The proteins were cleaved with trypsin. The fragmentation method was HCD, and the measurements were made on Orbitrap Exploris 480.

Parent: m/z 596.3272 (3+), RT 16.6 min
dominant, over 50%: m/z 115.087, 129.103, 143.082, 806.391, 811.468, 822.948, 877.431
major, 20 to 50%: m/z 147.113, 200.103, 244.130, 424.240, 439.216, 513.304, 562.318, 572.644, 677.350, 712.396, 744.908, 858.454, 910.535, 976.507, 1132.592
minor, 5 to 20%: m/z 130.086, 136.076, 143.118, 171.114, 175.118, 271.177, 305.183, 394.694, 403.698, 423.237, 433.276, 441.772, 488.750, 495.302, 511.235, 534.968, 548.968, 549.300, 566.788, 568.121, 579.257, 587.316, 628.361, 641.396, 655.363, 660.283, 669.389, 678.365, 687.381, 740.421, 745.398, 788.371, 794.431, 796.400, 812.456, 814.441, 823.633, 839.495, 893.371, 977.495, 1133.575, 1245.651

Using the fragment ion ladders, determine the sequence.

The neutral mass is 1785.960 Da for the 3+ precursor at m/z 596.3272.

y ions, from the C-terminus, starting at water plus a proton (19.018):
y1 147.113: +128.095 = K
y3 305.183: +158.070 = a gap that fits A + S, or G + T (order open)
y4 433.276: +128.093 = K
y5 562.318: +129.042 = E
y6 677.350: +115.032 = D
y7 806.391: +129.041 = E
y8 877.431: +71.040 = A
y9 976.507: +99.076 = V
y? 1132.592: +156.085 = a gap that fits R, or G + V (order open)
Interval from the last y ion to the full peptide (MH+): 654.38 = a gap of unknown composition

b ladder from the N-terminus, baseline proton = 1.007:
b2 143.082: +142.075 = perhaps A + A
b3 200.103: +57.021 = G
b? 712.396: +512.293 = a gap of unknown composition
b? 811.468: +99.072 = V
b? 910.535: +99.067 = V

From b 200.103, y 1132.592 and the neutral mass: 455.28 = a gap of unknown composition
From b 712.396, y 1132.592 and the neutral mass: 57.01 = G

These singly charged ions give only part of the sequence: [142.075 Da]G[455.28 Da]GVVAEDEK[158.070 Da]K.

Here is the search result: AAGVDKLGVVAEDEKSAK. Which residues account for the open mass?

AA accounts for the 142.075 gap (calc. 142.074).
VDKL accounts for the 455.28 gap (calc. 455.274).
SA accounts for the 158.070 gap (calc. 158.069).
The peptide's calculated mass is 1785.947 Da.

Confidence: 99%
What each peak is: 115.087 a2 | 129.103 y1-18 | 130.086 y1-17 | 143.082 b2 | 143.118 LG-28 internal | 147.113 y1 | 171.114 LG internal | 200.103 b3 | 244.130 DK internal | 305.183 y3 | 394.694 y7-18(2+) | 403.698 y7(2+) | 433.276 y4 | 439.216 y8(2+) | 488.750 y9(2+) | 548.968 y16(3+) | 549.300 y16(3+)+i | 562.318 y5 | 566.788 y11(2+) | 572.644 y17(3+) | 677.350 y6 | 687.381 y13(2+) | 712.396 b8 | 744.908 y14(2+) | 788.371 y7-18 | 794.431 y15(2+) | 806.391 y7 | 811.468 b9 | 814.441 y16-17(2+) | 822.948 y16(2+) | 858.454 y17(2+) | 877.431 y8 | 910.535 b10 | 976.507 y9 | 1132.592 y11 | 1245.651 y12